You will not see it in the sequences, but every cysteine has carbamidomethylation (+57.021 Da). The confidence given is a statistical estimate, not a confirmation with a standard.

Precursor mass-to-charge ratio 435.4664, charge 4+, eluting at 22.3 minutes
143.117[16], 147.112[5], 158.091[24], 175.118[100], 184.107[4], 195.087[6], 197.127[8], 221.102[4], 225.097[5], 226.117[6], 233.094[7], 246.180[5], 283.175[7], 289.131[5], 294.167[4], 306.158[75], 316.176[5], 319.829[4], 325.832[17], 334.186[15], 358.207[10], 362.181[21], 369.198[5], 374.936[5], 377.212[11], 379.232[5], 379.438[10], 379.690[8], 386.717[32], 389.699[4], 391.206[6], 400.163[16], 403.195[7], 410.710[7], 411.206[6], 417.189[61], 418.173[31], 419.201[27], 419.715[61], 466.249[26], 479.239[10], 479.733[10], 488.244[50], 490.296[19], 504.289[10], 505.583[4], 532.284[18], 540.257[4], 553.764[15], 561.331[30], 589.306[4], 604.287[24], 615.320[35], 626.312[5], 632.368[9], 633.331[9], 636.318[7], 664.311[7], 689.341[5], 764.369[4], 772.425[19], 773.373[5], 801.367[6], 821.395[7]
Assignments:
m/z 175.12: y1 +R
m/z 369.20: y3 +GH
m/z 466.25: y4 +P
m/z 419.72: y7++ +SER
m/z 488.24: y8++ +H
m/z 325.83: y8+++
m/z 553.76: y9++ +M
m/z 604.29: y10++ +T
m/z 403.20: y10+++
m/z 689.34: y12++ +GL
m/z 505.58: y13+++ +H
m/z 379.44: y13++++
m/z 362.18: b3 +(-17.03)-QLH
m/z 419.20: b4 +G
m/z 532.28: b5 +L
m/z 633.33: b6 +T
m/z 764.37: b7 +M
m/z 158.09: y1-NH3
m/z 294.17: y2-H2O
m/z 821.40: y7-NH3
m/z 410.71: y7-H2O++
m/z 411.21: y7-NH3++
m/z 479.24: y8-H2O++
m/z 479.73: y8-NH3++
m/z 615.32: b6-H2O
m/z 197.13: a2
m/z 334.19: a3
m/z 391.21: a4
m/z 504.29: a5
m/z 195.09: HG internal
m/z 225.10: HS internal
m/z 233.09: TM internal
m/z 379.69: y13++++ 13C
Proposed sequence: (-17.03)-QLHGLTMHSERPGHR
Match confidence: firm
Chemical formula: C73H115N27O21S
Matched intensity: 57%
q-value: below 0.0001
Protein: aldehyde dehydrogenase (NAD(+)) (Fjoh_1225, A5FKL2)
Taxon: Flavobacterium johnsoniae
Measured neutral mass: 1737.836 Da
Residues whose order the peaks leave open: Q1-L2, S9-R11, G13-H14

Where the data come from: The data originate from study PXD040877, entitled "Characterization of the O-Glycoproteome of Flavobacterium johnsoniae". Origin (species): Flavobacterium johnsoniae UW101. Experimental condition: strain: UW101; material: soluble fraction; extract: SDS-PAGE gel bands, trypsin digest. Protein digestion was performed with trypsin. For these measurements the instrument was Orbitrap Fusion Lumos.